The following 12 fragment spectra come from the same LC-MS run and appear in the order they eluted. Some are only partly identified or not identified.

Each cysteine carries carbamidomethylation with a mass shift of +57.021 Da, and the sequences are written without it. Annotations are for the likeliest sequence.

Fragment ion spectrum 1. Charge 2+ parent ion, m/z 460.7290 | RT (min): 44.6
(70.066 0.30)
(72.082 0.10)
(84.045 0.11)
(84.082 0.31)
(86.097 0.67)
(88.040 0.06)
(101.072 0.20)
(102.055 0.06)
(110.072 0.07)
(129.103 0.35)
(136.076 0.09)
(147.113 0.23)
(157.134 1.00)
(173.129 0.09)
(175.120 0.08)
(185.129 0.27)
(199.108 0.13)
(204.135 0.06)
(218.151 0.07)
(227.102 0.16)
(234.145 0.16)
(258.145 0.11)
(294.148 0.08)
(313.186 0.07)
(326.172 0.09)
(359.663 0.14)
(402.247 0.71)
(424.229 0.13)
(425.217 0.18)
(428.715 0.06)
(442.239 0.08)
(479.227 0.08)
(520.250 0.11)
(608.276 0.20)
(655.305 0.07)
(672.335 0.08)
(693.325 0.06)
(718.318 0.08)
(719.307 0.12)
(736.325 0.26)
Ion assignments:
- 147.113: y1
- 204.135: y2
- 479.227: y4
- 608.276: y5
- 736.325: y6
- 425.217: y7++
- 185.129: b2
- 313.186: b3
- 129.103: y1-H2O
- 672.335: y6-CH4SO
- 718.318: y6-H2O
- 719.307: y6-NH3
- 359.663: y6-H2O++
- 157.134: a2
- 84.045: Imm-E-H2O
- 84.082: Imm-K-NH3
- 86.097: Imm-L/I
- 101.072: Imm-Q
- 102.055: Imm-E
Possible sequences: {"AIQEM(+15.99)QGK": 0.99}

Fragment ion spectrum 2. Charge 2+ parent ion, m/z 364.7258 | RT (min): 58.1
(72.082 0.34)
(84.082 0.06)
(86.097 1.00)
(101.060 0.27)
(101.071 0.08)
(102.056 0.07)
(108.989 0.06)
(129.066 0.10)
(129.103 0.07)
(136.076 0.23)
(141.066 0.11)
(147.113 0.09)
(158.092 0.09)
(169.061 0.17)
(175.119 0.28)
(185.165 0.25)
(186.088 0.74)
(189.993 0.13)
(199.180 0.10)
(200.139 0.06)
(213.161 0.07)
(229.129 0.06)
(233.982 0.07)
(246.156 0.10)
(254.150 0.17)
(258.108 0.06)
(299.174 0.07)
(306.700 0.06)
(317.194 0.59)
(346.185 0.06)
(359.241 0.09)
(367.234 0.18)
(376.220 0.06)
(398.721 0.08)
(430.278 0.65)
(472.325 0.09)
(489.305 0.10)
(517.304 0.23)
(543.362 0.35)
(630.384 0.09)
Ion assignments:
- 175.119: y1
- 246.156: y2
- 317.194: y3
- 430.278: y4
- 543.362: y5
- 186.088: b2
- 299.174: b3
- 229.129: y2-NH3
- 169.061: b2-NH3
- 158.092: a2
- 86.097: Imm-L/I
Possible sequences: {"ANIIAAR": 0.99}

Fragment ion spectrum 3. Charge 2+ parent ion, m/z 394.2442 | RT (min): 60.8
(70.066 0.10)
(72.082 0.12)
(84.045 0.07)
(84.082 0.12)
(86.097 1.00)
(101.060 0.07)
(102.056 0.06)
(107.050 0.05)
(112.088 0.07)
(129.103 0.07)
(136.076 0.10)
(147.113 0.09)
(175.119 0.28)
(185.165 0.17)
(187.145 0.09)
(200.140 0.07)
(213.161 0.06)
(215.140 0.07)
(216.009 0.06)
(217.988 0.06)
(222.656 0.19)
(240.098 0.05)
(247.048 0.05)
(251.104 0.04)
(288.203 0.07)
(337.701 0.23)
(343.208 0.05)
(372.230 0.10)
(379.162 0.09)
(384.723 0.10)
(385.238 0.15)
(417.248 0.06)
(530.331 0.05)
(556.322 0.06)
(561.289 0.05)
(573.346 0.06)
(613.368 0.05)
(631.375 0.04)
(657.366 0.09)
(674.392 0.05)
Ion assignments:
- 175.119: y1
- 200.140: b2
- 613.368: b6
- 385.238: precursor-H2O++
- 72.082: Imm-V
- 84.045: Imm-Q-NH3
- 84.082: Imm-K-NH3
- 112.088: Imm-R-NH3
Possible sequences: {"KASVQVR": 0.25}

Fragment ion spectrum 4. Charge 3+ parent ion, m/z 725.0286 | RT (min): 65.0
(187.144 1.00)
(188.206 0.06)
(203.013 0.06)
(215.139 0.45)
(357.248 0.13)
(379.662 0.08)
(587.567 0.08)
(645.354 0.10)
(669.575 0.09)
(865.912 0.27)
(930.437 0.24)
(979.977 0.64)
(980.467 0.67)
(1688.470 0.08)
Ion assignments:
- 357.248: y3
- 645.354: y6
- 865.912: y16++
- 930.437: y17++
- 979.977: y18++
- 215.139: b2
- 187.144: a2
Possible sequences: {"TIVESSSEHEVTTQSSNPIK": 0.90}

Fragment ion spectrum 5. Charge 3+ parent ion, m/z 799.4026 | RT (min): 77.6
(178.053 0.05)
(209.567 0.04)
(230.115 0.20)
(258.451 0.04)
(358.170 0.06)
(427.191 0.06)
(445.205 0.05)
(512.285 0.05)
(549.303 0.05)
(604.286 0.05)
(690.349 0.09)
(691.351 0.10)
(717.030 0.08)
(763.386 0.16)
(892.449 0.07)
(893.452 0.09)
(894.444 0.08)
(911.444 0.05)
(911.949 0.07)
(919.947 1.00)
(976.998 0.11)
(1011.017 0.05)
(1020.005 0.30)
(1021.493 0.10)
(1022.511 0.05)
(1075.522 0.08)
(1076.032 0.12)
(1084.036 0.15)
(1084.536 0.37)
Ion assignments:
- 549.303: y8++
- 763.386: y12++
- 919.947: y15++
- 1020.005: y17++
- 1084.036: y18++
- 230.115: b2
- 358.170: b3
- 445.205: b4
- 911.444: y15-NH3++
- 1075.522: y18-NH3++
- 427.191: b4-H2O
- 911.949: y15-NH3++ iso1
- 1076.032: y18-NH3++ iso1
- 1084.536: y18++ iso1
Possible sequences: {"TQQSLPTDAQNDRLQQPWNR": 0.90}

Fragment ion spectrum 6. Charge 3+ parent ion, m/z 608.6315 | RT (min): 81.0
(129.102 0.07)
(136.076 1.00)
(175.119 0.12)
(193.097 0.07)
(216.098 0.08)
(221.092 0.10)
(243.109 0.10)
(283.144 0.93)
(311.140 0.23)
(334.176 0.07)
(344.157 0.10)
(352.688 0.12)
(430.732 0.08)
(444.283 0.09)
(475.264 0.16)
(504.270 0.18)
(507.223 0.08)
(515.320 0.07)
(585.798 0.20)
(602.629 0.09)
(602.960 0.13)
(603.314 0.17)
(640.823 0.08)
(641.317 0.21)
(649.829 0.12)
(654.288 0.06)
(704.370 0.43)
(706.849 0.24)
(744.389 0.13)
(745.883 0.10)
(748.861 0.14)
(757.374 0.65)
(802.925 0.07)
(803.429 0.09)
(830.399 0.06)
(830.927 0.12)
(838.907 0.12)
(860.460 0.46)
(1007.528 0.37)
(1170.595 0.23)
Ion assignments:
- 175.119: y1
- 475.264: y4
- 603.314: y5
- 704.370: y6
- 352.688: y6++
- 803.429: y7
- 860.460: y8
- 430.732: y8++
- 1007.528: y9
- 504.270: y9++
- 1170.595: y10
- 585.798: y10++
- 649.829: y11++
- 706.849: y12++
- 757.374: y13++
- 838.907: y14++
- 311.140: b2
- 654.288: b5
- 640.823: y11-H2O++
- 641.317: y11-NH3++
- 748.861: y13-NH3++
- 830.399: y14-NH3++
- 283.144: a2
- 602.629: precursor-H2O+++
- 602.960: precursor-NH3+++
- 216.098: int(TN)
- 243.109: int(NQ)
- 344.157: int(TNQ)
- 507.223: int(YTNQ)
- 136.076: Imm-Y
Possible sequences: {"FYTNQYFGVTQGKDR": 0.99}

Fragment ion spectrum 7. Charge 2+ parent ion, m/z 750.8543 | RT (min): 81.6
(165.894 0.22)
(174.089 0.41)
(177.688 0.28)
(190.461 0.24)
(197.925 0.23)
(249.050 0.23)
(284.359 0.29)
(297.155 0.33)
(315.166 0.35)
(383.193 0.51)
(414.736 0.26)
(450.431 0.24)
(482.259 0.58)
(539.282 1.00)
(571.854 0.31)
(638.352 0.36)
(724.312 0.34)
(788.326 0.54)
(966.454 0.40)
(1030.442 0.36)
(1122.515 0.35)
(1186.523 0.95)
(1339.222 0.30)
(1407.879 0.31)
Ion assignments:
- 788.326: y6
- 1030.442: y8
- 1186.523: y10
- 315.166: b3
- 966.454: y8-CH4SO
- 297.155: b3-H2O
- 174.089: a2
Possible sequences: {"NSIGVELSSEYM(+15.99)R": 0.90}

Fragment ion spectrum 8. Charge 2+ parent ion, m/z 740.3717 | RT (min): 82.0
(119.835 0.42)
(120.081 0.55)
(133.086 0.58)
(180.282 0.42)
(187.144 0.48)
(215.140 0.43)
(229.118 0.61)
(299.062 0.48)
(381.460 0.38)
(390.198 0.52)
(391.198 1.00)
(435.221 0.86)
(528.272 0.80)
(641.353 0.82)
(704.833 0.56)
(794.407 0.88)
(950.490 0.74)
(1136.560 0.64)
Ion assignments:
- 390.198: y3
- 794.407: y7
- 950.490: y9
- 1136.560: y11
- 215.140: b2
- 187.144: a2
- 120.081: Imm-F
Possible sequences: {"ITEDAGVSAFVNEK": 0.90}

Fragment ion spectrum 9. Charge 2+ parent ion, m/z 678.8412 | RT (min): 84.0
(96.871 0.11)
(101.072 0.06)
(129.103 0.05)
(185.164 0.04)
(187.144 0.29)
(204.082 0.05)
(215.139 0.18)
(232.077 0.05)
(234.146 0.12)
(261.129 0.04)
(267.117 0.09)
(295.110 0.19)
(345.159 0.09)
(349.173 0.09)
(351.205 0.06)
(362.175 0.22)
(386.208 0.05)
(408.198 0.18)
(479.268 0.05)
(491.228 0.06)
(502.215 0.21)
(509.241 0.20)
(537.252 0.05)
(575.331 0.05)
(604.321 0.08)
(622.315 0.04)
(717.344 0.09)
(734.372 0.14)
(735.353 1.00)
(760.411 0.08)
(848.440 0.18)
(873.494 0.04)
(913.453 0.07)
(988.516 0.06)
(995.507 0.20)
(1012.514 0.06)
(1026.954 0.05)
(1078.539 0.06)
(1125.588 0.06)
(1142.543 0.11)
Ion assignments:
- 913.453: y7
- 1012.514: y8
- 1125.588: y9
- 232.077: b2
- 345.159: b3
- 129.103: y1-H2O
- 204.082: a2
- 101.072: Imm-Q
Possible sequences: {"CALVNTIQM(+15.99)YK": 0.90}

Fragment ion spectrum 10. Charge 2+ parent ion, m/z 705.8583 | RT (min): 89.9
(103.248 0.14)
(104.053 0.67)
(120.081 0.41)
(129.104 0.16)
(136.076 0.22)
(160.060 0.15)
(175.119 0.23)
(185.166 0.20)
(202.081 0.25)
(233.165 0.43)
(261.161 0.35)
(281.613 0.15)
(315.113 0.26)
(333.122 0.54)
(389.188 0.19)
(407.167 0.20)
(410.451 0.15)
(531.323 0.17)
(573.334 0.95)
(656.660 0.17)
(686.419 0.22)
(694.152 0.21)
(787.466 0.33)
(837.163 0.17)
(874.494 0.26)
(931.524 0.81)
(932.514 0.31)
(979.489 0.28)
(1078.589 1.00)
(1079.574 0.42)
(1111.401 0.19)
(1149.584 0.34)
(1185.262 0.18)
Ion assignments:
- 175.119: y1
- 573.334: y5
- 686.419: y6
- 787.466: y7
- 874.494: y8
- 931.524: y9
- 1078.589: y10
- 202.081: b2
- 333.122: b3
- 315.113: b3-H2O
- 104.053: Imm-M
- 120.081: Imm-F
Possible sequences: {"NSMFGSTIPSTLR": 0.99}

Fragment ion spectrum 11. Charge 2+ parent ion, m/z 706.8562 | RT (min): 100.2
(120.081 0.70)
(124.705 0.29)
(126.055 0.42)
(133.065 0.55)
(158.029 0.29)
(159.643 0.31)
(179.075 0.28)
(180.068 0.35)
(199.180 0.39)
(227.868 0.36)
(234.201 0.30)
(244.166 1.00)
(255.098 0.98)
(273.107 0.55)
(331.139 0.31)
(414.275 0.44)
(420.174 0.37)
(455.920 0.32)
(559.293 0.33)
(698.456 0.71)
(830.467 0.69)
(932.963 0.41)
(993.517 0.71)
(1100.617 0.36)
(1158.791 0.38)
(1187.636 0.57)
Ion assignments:
- 244.166: y2
- 414.275: y4
- 830.467: y8
- 993.517: y9
- 273.107: b2
- 420.174: b3
- 255.098: b2-H2O
- 120.081: Imm-F
Possible sequences: {"(+42.01)-TEFYSDTIGLPK": 0.90}

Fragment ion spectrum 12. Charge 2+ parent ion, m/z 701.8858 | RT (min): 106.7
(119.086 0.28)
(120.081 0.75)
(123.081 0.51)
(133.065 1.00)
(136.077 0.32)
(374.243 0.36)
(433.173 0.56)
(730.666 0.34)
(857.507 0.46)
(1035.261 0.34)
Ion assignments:
- 374.243: y3
- 857.507: y8
- 433.173: b4
- 120.081: Imm-F
Possible sequences: {"(-17.03)-QSSFLSPVSILNK": 0.90}

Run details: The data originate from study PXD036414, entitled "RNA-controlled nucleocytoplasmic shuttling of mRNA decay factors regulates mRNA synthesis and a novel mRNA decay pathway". This one is from Saccharomyces cerevisiae. FLAG-tagged Xrn1 interactome affinity purified from yeast, separated by SDS-PAGE, in-gel trypsin digestion, LC-MS/MS on Q Exactive. The sample: treatment: anti-FLAG pull-down (bait Xrn1-FLAG); extract: SDS-PAGE in-gel tryptic digest. Proteins were proteolysed with trypsin. The peptide ions were fragmented by HCD; the mass spectrometer was Q Exactive.